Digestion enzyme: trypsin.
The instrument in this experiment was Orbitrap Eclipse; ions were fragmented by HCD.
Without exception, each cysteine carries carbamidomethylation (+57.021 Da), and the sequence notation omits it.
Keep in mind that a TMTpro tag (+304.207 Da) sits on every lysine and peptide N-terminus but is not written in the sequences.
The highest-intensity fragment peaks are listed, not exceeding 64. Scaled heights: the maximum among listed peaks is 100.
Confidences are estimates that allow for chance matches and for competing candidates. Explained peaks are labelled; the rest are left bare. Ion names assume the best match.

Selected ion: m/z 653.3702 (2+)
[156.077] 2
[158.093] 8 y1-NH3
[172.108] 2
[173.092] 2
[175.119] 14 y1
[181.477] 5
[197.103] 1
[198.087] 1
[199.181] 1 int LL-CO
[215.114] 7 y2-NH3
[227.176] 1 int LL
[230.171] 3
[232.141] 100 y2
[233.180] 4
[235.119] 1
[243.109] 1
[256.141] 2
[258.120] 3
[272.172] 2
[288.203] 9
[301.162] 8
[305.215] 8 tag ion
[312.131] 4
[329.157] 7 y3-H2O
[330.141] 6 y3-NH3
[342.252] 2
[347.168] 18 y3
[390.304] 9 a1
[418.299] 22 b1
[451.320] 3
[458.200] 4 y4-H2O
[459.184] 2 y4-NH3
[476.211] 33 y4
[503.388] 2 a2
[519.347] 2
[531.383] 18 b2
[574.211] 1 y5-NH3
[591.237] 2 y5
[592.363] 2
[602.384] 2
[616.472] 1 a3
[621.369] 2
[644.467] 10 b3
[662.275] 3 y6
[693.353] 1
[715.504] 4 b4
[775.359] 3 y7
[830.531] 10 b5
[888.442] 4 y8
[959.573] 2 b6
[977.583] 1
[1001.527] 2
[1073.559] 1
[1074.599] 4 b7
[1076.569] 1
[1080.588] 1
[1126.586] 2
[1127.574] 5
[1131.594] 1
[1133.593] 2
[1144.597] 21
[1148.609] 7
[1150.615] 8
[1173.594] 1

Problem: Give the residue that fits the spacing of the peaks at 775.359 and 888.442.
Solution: For a gap of 113.083, the match is leucine or isoleucine (L/I), with residue mass 113.084.

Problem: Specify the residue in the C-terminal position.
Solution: That is arginine (R).

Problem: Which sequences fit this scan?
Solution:
  LLLADEN(+0.98)GR (almost certain, 99%)